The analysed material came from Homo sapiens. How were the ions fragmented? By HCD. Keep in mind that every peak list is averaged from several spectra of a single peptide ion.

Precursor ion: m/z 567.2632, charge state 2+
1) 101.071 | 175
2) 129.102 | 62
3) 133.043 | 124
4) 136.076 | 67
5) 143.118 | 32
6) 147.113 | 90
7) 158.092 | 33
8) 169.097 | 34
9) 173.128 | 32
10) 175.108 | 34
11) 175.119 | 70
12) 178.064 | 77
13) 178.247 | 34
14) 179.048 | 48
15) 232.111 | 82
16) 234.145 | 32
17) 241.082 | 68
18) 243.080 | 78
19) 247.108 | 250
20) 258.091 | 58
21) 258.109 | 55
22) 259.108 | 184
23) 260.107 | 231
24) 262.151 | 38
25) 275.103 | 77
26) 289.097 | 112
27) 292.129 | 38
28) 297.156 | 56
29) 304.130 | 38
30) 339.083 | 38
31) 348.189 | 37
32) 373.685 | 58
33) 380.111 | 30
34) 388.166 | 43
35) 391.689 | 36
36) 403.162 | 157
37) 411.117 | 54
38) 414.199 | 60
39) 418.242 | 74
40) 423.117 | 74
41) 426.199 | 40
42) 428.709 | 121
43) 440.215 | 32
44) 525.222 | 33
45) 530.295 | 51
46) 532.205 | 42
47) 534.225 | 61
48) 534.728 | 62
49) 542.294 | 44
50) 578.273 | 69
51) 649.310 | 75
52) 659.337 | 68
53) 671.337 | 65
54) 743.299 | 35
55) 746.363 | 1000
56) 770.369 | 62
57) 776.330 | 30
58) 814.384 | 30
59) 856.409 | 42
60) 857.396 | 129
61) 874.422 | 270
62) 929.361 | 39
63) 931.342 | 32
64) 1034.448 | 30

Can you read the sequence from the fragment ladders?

The precursor m/z of 567.2632 at charge 2+ translates to a neutral mass of 1132.512 Da.

y-ion series, C-terminus onward, starting at 19.018 (water plus a proton):
y1 175.119: +156.101 = R
y2 262.151: +87.032 = S
y ion 418.242: +156.091 = a gap that fits R, or G + V (order open)
y ion 578.273: +160.031 = a gap that fits C + G (order open)
y ion 649.310: +71.037 = A
y ion 746.363: +97.053 = P
y ion 874.422: +128.059 = Q
y ion 1034.448: +160.026 = a gap that fits C + G (order open)
Step from the final y ion to the whole peptide (MH+): 99.07 = V

b series, reading in from the N-terminus, initial value a proton (1.007):
b2 260.107: +259.100 = a gap that fits C + R, or M + Q (order open)
b3 388.166: +128.059 = Q

Sequence with mass gaps: V[160.026 Da]QPA[160.031 Da][156.091 Da]SR.

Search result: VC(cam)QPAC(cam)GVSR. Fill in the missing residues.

C(cam) accounts for the 160.026 gap (calc. 160.031).
C(cam) accounts for the 160.031 gap (calc. 160.031).
GV accounts for the 156.091 gap (calc. 156.090).
The peptide's calculated mass is 1132.512 Da.

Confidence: 99%
What each peak is:
  101.071 imm. Q
  133.043 imm. C(cam)
  158.092 y(1)-NH3
  169.097 int(PA)
  175.119 y(1)
  232.111 a(2)
  260.107 b(2)
  262.151 y(2)
  289.097 int(C(cam)Q)
  297.156 int(QPA)
  373.685 y(7)^2
  388.166 b(3)
  418.242 y(4)
  428.709 y(8)-H2O^2
  578.273 y(5)
  649.310 y(6)
  746.363 y(7)
  856.409 y(8)-H2O
  857.396 y(8)-NH3
  874.422 y(8)
  1034.448 y(9)